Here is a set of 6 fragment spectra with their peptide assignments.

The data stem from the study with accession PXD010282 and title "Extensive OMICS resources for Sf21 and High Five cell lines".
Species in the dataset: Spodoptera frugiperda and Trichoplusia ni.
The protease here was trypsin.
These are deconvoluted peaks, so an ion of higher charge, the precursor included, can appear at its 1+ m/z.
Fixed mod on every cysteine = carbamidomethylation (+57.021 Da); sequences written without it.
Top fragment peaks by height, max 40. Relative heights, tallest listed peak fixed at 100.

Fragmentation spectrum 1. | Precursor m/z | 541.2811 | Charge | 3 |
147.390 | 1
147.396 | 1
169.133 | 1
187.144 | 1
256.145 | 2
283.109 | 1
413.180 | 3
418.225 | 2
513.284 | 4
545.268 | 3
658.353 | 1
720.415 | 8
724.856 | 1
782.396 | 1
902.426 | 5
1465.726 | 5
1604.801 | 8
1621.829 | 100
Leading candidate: RSETALEDEFIRR
Probability correct: 0.90
Modifications: none
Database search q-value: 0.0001
Fragment assignments: 720.415 y5 | 418.225 y6++ | 1465.726 y12 | 545.268 b5 | 658.353 b6 | 902.426 b8 | 724.856 y12-NH3++ | 1621.829 precursor

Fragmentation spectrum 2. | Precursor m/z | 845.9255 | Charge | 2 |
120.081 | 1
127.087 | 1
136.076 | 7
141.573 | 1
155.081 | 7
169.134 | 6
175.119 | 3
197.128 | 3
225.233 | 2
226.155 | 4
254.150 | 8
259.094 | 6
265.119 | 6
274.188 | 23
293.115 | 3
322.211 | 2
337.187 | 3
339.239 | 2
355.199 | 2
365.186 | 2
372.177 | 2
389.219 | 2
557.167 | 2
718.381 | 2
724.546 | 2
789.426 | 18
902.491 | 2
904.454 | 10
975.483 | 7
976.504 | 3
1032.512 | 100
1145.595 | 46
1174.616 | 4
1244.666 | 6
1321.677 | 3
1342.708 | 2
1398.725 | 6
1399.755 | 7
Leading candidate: YEGPVIGADTWLDVR
Probability correct: 0.99
Modifications: none
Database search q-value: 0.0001
Fragment assignments: 175.119 y1 | 274.188 y2 | 389.219 y3 | 789.426 y6 | 904.454 y7 | 975.483 y8 | 1032.512 y9 | 1145.595 y10 | 1244.666 y11 | 293.115 b2 | 265.119 a2 | 127.087 internal GP-CO | 155.081 internal GP | 169.134 internal PV-CO | 197.128 internal PV | 254.150 internal GPV | 136.076 Y immonium

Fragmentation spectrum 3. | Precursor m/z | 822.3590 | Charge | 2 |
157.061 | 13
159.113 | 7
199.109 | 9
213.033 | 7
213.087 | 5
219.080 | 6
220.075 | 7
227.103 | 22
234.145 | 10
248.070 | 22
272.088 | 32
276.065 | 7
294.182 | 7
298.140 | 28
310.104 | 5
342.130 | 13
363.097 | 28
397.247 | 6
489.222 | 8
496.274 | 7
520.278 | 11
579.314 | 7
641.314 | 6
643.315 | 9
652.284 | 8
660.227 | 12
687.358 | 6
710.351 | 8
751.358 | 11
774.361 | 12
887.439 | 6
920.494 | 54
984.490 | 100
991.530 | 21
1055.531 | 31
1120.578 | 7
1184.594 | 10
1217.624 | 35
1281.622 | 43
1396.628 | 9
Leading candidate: SCDPEAPLMM(ox)YVSK
Probability correct: 0.95
Modifications: oxidation on M10
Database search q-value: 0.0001
Fragment assignments: 234.145 y2 | 496.274 y4 | 643.315 y5 | 774.361 y6 | 887.439 y7 | 984.490 y8 | 1055.531 y9 | 1281.622 y11 | 641.314 y11++ | 1396.628 y12 | 248.070 b2 | 363.097 b3 | 660.227 b6 | 579.314 y5-CH4SO | 710.351 y6-CH4SO | 920.494 y8-CH4SO | 991.530 y9-CH4SO | 1120.578 y10-CH4SO | 1217.624 y11-CH4SO | 220.075 a2 | 199.109 internal PE-CO | 213.087 internal DP | 227.103 internal PE | 276.065 internal CD | 298.140 internal PEA | 342.130 internal DPE | 489.222 internal PLMM(ox) | 652.284 internal PLMM(ox)Y

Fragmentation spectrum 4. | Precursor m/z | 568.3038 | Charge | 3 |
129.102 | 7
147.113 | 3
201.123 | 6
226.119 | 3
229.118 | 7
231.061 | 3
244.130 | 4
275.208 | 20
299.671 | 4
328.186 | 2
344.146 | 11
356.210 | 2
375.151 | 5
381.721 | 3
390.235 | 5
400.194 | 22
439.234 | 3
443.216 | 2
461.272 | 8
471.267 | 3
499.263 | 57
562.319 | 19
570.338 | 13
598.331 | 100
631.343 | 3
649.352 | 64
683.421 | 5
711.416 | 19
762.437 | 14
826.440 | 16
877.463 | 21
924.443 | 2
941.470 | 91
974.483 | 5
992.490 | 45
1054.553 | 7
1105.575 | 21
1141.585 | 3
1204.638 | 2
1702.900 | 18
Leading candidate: RNEVVLDDLSTADKK
Probability correct: 0.99
Modifications: none
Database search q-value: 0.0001
Fragment assignments: 147.113 y1 | 275.208 y2 | 390.235 y3 | 461.272 y4 | 562.319 y5 | 649.352 y6 | 762.437 y7 | 381.721 y7++ | 877.463 y8 | 439.234 y8++ | 992.490 y9 | 1105.575 y10 | 1204.638 y11 | 400.194 b3 | 499.263 b4 | 598.331 b5 | 299.671 b5++ | 711.416 b6 | 356.210 b6++ | 826.440 b7 | 941.470 b8 | 1054.553 b9 | 1141.585 b10 | 129.102 y1-H2O | 631.343 y6-H2O | 974.483 y9-H2O | 924.443 b8-NH3 | 471.267 a4 | 570.338 a5 | 683.421 a6 | 1702.900 precursor | 201.123 internal LS | 229.118 internal EV | 231.061 internal DD | 244.130 internal DK | 328.186 internal EVV | 344.146 internal LDD | 375.151 internal STAD | 443.216 internal VLDD

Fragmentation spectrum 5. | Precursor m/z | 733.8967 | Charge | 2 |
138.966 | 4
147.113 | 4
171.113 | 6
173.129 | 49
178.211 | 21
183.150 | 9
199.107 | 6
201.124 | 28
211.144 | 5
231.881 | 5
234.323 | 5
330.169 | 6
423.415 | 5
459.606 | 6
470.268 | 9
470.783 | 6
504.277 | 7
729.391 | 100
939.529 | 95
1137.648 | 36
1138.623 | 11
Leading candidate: TVEPTPLPQANTAK
Probability correct: 0.90
Modifications: none
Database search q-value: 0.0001
Fragment assignments: 147.113 y1 | 504.277 y5 | 729.391 y7 | 939.529 y9 | 470.268 y9++ | 201.124 b2 | 330.169 b3 | 173.129 a2 | 171.113 internal PT-CO | 183.150 internal PL-CO | 199.107 internal PT | 211.144 internal PL

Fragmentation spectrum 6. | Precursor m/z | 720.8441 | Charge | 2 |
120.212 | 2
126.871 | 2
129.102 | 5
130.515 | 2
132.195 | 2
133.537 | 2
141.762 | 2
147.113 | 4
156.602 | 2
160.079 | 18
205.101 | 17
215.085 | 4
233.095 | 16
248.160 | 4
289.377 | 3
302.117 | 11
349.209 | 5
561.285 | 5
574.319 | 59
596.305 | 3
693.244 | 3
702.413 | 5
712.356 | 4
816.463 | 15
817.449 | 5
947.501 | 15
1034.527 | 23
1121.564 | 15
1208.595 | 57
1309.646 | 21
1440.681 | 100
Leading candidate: MTSSSMNKPGATTK
Probability correct: 0.99
Modifications: none
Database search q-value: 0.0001
Fragment assignments: 147.113 y1 | 248.160 y2 | 349.209 y3 | 574.319 y6 | 702.413 y7 | 816.463 y8 | 947.501 y9 | 1034.527 y10 | 1121.564 y11 | 561.285 y11++ | 1208.595 y12 | 1309.646 y13 | 233.095 b2 | 129.102 y1-H2O | 215.085 b2-H2O | 302.117 b3-H2O | 205.101 a2 | 1440.681 precursor